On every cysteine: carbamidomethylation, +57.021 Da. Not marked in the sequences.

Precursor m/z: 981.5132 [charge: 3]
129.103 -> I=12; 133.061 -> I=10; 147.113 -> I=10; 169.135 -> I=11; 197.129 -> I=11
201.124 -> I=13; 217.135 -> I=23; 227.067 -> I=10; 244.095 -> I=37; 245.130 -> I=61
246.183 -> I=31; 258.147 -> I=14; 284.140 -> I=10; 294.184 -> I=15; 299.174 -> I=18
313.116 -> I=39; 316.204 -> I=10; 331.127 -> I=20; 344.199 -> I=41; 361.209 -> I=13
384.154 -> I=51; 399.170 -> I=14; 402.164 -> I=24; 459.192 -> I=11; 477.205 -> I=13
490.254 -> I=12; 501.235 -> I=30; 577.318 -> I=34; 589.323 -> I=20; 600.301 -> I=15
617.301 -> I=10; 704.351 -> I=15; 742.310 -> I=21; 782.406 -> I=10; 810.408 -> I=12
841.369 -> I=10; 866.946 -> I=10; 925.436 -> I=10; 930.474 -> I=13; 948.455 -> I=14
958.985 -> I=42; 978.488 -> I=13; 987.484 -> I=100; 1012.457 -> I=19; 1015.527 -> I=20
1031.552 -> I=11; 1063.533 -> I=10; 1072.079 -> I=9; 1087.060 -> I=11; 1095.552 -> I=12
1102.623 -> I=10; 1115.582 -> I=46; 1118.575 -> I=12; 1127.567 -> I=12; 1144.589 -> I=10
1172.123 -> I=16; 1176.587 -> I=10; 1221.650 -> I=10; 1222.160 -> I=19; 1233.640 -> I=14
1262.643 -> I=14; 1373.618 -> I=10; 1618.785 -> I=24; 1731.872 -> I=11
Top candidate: DQSAVVLSLLGQLGNNAFKPWDVEDVK
Reliability: 0.99
Not ruled out: none close
Modified residues: none
Formula: C132H208N34O42
Calculated monoisotopic mass: 2941.5185 Da
Matched intensity: 62%
Backbone bonds with an ion: 20 of 26
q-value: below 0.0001
Protein: Peptidase_M16 domain-containing protein (ucr-2.1, G5EDD1)
Species: Caenorhabditis elegans
Observed mass: 2941.518 Da
Stretches of unproven order: D1-Q2, L7-S8, G14-A17, P20-W21
Fragment assignments: 147.113: y1 +K, 246.183: y2 +V, 361.209: y3 +D, 490.254: y4 +E, 589.323: y5 +V, 704.351: y6 +D, 987.484: y8 +PW, 1115.582: y9 +K, 1262.643: y10 +F, 1618.785: y14, 1731.872: y15 +L, 930.474: y16++ +Q, 958.985: y17++ +G, 1015.527: y18++ +L, 1072.079: y19++ +L, 1172.123: y21++ +LS, 1221.650: y22++ +V, 244.095: b2 +DQ, 331.127: b3 +S, 402.164: b4 +A, 501.235: b5 +V, 600.301: b6 +V, 129.103: y1-H2O, 227.067: b2-NH3, 313.116: b3-H2O, 384.154: b4-H2O, 782.406: b8-H2O, 201.124: internal-LS, 258.147: internal-SAV, 284.140: internal-PW, 299.174: internal-LGQ, 399.170: internal-PWD, 742.310: internal-PWDVED, 1222.160: y22++ iso1

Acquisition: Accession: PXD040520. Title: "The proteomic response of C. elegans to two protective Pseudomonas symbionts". This one is from Caenorhabditis elegans. Conditions of this sample: material: whole body; genotype: wild type; treatment: Pseudomonas lurida MYb11; time: 12 h post L4 (young adult); medium: peptone-free medium plates. enzyme=trypsin. Precursors were fragmented using HCD; instrument: Orbitrap Fusion Lumos.